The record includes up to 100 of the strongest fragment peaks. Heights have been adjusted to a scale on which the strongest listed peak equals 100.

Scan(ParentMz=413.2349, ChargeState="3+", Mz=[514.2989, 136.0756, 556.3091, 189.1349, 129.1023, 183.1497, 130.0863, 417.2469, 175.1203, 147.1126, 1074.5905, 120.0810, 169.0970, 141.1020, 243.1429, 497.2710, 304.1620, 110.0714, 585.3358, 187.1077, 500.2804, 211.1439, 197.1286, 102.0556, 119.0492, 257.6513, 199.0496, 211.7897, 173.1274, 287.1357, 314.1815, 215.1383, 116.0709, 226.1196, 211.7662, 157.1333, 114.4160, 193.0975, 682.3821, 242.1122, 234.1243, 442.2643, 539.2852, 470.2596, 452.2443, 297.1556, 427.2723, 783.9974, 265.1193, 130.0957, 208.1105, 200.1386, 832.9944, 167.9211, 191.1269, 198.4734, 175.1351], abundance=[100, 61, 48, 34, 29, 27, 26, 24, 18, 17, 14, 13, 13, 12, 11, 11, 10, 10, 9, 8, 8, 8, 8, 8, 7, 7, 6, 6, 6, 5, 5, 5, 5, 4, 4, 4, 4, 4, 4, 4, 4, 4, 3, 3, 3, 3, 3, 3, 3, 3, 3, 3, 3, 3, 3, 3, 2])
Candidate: NKLEAPAPID(me)R
Match confidence: 75%
Alternative assignments: NKLEAPAPIDR(me) - 15%
Positional isomers that this scan does not fully resolve.
Measured neutral mass: 1236.683 Da
What each peak is (best match):
m/z 102.0556: imm E
m/z 175.1203: y1
m/z 226.1196: b2-17
m/z 243.1429: b2
m/z 257.6513: y4(2+)
m/z 287.1357: y2-17
m/z 304.1620: y2
m/z 417.2469: y3
m/z 442.2643: int. KLEA
m/z 497.2710: y4-17
m/z 514.2989: y4
m/z 539.2852: b5-17
m/z 556.3091: b5
m/z 585.3358: y5
m/z 682.3821: y6

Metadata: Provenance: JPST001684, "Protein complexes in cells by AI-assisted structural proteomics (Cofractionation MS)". The sample derives from Bacillus subtilis subsp. subtilis str. 168. Experimental condition: strain: 168. The digestion used trypsin. Analysis was carried out on Q Exactive.